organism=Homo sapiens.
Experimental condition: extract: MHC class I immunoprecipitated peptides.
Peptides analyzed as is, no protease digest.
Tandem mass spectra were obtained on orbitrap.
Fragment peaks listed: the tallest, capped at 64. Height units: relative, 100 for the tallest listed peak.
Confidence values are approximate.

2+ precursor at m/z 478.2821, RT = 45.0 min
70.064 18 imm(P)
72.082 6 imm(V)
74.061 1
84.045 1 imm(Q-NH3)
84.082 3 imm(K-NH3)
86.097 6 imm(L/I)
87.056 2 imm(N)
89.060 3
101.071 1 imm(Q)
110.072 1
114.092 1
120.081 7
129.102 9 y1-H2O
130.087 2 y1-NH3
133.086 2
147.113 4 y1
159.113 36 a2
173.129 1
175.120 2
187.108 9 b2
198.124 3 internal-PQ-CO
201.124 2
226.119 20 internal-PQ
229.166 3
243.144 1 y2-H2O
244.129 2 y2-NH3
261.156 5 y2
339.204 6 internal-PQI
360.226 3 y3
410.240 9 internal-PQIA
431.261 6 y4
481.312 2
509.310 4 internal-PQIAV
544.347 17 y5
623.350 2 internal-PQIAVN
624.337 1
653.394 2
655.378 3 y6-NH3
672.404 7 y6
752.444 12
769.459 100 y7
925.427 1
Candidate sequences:
1) SVPQIAVNK | confident, 99%
Mods: none
Elemental formula: C42H74N12O13
Theoretical neutral mass: 954.5498 Da
Intensity explained: 87%
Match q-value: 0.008
Protein's organism: Homo sapiens
Precursor neutral mass: 954.550 Da
Residues the ladder does not order: S1-V2